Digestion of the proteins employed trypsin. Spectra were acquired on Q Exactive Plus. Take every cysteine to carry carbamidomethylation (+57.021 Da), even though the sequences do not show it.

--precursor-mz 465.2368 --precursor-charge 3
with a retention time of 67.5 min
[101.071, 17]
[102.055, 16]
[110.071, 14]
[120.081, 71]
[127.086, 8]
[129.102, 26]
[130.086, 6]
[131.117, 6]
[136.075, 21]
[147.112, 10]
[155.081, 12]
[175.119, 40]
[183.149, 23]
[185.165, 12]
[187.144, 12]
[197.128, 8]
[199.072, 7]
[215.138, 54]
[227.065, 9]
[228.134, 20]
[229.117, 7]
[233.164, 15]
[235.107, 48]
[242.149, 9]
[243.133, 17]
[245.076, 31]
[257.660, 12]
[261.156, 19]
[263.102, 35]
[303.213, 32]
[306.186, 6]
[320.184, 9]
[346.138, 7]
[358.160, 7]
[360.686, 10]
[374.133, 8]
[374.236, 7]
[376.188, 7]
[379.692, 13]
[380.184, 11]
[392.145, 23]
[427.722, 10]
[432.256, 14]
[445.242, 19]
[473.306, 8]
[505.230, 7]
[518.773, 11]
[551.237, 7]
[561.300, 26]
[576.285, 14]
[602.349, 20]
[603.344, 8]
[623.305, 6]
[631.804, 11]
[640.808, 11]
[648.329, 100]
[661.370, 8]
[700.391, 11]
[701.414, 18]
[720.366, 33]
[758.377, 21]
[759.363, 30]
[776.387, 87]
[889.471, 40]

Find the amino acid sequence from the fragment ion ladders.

Precursor record: m/z 465.2368 | charge 3+ | neutral mass 1392.689 Da.

For the y series, read from the C-terminus and start from water plus a proton (19.018):
y1 175.119: +156.101 = R
y2 303.213: +128.094 = K
y3 432.256: +129.043 = E
y4 561.300: +129.044 = E
y5 648.329: +87.029 = S
y6 776.387: +128.058 = Q
y7 889.471: +113.084 = L/I
From the final y ion to the whole peptide (MH+): 504.22 = an unresolved gap

In the b series, reading runs from the N-terminus and begins at a proton (1.007):
b2 243.133: +242.126 = a mass that would fit E + L/I, or K + N
b3 358.160: +115.027 = D
b4 505.230: +147.070 = F

These steps get as far as {242.126}DFLQSEEKR, leaving the gaps open. Mass does not tell L from I, so L stands for either.

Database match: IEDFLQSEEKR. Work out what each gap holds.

IE weighs 242.127, for the gap of 242.126.
The whole peptide comes to 1392.689 Da, against 1392.689 measured.

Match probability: 99%
Assignments:
101.071 → immonium Q
102.055 → immonium E
120.081 → immonium F
175.119 → y1
215.138 → a2
227.065 → internal ED-H2O
235.107 → internal DF-CO
242.149 → internal LQ
243.133 → b2
245.076 → internal ED
263.102 → internal DF
303.213 → y2
358.160 → b3
374.133 → internal EDF-H2O
376.188 → internal DFL
379.692 → y6-H2O++
380.184 → y6-NH3++
392.145 → internal EDF
432.256 → y3
445.242 → y7++
505.230 → b4
518.773 → y8++
561.300 → y4
576.285 → y9++
631.804 → y10-H2O++
640.808 → y10++
648.329 → y5
758.377 → y6-H2O
759.363 → y6-NH3
776.387 → y6
889.471 → y7